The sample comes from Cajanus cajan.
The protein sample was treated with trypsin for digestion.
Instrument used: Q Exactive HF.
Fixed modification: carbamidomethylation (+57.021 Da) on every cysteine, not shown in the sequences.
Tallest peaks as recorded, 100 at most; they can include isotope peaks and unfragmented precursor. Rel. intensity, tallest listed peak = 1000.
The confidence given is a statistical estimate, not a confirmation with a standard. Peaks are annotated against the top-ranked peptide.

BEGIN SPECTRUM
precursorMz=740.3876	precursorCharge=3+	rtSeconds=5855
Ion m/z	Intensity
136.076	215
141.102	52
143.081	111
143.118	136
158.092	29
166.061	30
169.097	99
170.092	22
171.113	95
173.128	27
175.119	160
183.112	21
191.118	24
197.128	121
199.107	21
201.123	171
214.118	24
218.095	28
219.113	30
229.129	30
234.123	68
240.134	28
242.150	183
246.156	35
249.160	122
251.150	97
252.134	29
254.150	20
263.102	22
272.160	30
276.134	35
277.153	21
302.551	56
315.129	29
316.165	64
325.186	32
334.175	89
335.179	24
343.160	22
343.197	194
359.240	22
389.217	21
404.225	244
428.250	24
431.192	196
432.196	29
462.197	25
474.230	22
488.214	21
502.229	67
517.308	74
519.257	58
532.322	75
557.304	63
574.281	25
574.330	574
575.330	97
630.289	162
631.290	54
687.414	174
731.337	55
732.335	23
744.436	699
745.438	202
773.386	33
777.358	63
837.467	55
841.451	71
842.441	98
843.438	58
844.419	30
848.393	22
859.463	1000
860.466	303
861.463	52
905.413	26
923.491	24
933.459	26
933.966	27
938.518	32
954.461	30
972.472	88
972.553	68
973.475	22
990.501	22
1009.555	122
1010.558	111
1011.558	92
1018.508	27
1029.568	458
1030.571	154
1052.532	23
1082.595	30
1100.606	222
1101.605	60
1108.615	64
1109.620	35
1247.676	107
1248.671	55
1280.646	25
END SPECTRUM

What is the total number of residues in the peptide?
Residue count: 23.

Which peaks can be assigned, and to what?
175.119	y1 +R
246.156	y2 +A
404.225	y4 +SA
517.308	y5 +I
574.330	y6 +G
687.414	y7 +L
744.436	y8 +G
859.463	y9 +N(deam)
972.553	y10 +L
1029.568	y11 +G
1100.606	y12 +A
1247.676	y13 +F
143.081	b2 +AA
242.150	b3 +V
343.197	b4 +T
773.386	b8
844.419	b9 +A
972.472	b10 +Q
158.092	y1-NH3
229.129	y2-NH3
557.304	y6-NH3
841.451	y9-H2O
842.441	y9-NH3
1082.595	y12-H2O
325.186	b4-H2O
954.461	b10-H2O
141.102	int. PA-CO
143.118	int. AV-CO
169.097	int. PA
171.113	int. AV
173.128	int. VT-CO
183.112	int. VT-H2O
191.118	int. AF-CO
199.107	int. TP
201.123	int. VT
219.113	int. AF
254.150	int. AVT-H2O
263.102	int. FD
272.160	int. AVT
276.134	int. QF
315.129	int. DAQ
316.165	int. PAF
343.160	int. GLN(deam)G
389.217	int. FAGL
431.192	int. PAFD
462.197	int. FDAQ
502.229	int. PAFDA
630.289	int. PAFDAQ
432.196	int. PAFD M+1
575.330	y6 M+1
631.290	int. PAFDAQ M+1
745.438	y8 M+1
843.438	y9-NH3 M+1
860.466	y9 M+1
861.463	y9 M+2
973.475	b10 M+1
1030.571	y11 M+1
1101.605	y12 M+1
1248.671	y13 M+1

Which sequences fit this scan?
* AAVTPAFDAQFAGLN(deam)GLGISAAR (confident)